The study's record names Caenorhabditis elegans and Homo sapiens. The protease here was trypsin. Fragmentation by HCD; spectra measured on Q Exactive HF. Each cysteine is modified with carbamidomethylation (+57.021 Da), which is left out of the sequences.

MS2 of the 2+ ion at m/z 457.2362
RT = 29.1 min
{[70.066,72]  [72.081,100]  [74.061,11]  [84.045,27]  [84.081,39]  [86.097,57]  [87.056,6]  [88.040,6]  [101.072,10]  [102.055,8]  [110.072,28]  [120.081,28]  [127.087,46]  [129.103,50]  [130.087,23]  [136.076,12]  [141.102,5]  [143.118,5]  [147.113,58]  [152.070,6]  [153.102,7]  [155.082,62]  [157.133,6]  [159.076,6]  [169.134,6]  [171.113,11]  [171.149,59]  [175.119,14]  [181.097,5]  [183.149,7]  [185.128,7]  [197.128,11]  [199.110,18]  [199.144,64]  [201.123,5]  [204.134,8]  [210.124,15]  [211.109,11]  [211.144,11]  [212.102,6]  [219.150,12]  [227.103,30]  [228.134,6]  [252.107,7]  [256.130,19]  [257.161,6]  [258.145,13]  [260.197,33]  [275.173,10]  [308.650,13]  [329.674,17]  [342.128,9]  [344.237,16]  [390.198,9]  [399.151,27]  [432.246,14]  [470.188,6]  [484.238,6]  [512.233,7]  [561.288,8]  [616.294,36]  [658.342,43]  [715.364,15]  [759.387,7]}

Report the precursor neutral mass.
The value is 912.458 Da, the product of (m/z − 1.00728) and 2.

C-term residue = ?
Lysine, written K.

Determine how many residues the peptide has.
Length: 9 residues.

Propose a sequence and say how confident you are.
GPTPEGDLK [high, 99%]

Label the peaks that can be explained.
70.07 (imm P), 74.06 (imm T), 84.05 (imm E-H2O), 84.08 (imm K-NH3), 86.10 (imm L/I), 88.04 (imm D), 102.06 (imm E), 127.09 (a2), 129.10 (y1-H2O), 130.09 (y1-NH3), 147.11 (y1), 155.08 (b2), 228.13 (a3), 256.13 (b3), 260.20 (y2), 329.67 (y6²⁺), 399.15 (int. PEGD), 432.25 (y4), 512.23 (int. PEGDL), 561.29 (y5), 658.34 (y6), 759.39 (y7)

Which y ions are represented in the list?
y1, y2, y4, y5, y6 and y7.

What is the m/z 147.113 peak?
The peak at m/z 147.113 comes from y1, that is, the last residue (K), charge 1+.